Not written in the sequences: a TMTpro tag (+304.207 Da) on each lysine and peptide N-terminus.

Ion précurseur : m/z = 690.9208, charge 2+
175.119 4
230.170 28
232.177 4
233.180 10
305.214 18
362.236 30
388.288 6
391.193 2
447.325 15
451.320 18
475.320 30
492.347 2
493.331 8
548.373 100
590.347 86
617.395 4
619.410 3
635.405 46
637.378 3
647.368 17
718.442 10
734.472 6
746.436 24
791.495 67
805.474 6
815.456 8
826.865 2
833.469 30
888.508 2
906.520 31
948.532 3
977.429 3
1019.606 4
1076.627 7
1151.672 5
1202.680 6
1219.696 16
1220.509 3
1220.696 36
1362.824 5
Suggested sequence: GIN(+0.98)GVSPK - confident, 99%
Formula: C49[13C]14H107N11[15N]4O18; Precursor error: +0.1 ppm; Bonds covered: 7 of 7; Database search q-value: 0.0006; Protein match: Large ribosomal subunit protein uL30 (Rpl7, P14148); Residues: 119-126; Species: Mus musculus; Observed mass: 1379.827 Da; Residues the ladder does not order: none
Marked peaks:
  451.320 y1+
  548.373 y2+
  635.405 y3+
  734.472 y4+
  791.495 y5+
  906.520 y6+
  1019.606 y7+
  362.236 b1+
  475.320 b2+
  590.347 b3+
  647.368 b4+
  746.436 b5+
  833.469 b6+
  617.395 y3-H2O+
  888.508 y6-H2O+
  815.456 b6-H2O+
  447.325 a2+
  718.442 a5+
  805.474 a6+
  305.214 intact tag

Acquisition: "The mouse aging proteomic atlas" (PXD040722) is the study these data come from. The material is from Mus musculus. Recorded for this sample: strain: C57BL/6J; genotype: wild type; mixed in run: ages 6, 15, 24 and 30 months. Digestion of the proteins employed trypsin. The measurements were made on Orbitrap Fusion Lumos.